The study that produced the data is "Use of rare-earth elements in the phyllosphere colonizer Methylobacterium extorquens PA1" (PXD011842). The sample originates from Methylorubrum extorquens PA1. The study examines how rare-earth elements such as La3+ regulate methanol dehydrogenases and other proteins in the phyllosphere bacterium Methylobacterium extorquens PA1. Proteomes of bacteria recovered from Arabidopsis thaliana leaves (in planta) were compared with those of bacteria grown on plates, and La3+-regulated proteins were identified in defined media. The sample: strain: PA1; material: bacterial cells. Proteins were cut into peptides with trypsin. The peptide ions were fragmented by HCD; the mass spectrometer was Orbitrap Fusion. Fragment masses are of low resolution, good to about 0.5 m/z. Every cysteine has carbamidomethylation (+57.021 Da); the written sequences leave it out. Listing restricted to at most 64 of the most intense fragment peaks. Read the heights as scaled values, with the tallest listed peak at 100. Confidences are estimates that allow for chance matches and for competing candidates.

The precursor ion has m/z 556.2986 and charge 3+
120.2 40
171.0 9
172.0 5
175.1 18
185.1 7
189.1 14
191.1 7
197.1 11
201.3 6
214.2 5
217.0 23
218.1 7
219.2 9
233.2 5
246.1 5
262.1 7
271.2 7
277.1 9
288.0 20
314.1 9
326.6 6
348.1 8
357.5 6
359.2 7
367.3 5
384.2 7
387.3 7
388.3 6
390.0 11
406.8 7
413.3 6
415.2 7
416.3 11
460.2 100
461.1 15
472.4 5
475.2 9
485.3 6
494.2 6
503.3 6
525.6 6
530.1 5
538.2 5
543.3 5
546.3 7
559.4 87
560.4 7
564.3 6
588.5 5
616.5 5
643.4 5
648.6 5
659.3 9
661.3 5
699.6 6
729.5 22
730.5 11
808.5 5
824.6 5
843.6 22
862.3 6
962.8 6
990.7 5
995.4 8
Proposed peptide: SEAFELFNGLVTALR
Chance of being right: 99%
Calculated monoisotopic mass: 1665.8726 Da
Precursor mass error: +0.8 ppm
Bond coverage: 10 of 14
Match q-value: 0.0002
Observed mass: 1665.874 Da
Assigned peaks: 120.2 (F immonium) | 175.1 (y1) | 189.1 (a2) | 217.0 (b2) | 288.0 (b3 or y2) | 359.2 (y3) | 460.2 (y4) | 461.1 (y4 isotope) | 559.4 (y5) | 560.4 (y5 isotope) | 564.3 (b5) | 659.3 (b6-H2O) | 729.5 (y7) | 730.5 (y7 isotope) | 824.6 (b7) | 843.6 (y8) | 990.7 (y9) | 995.4 (b9)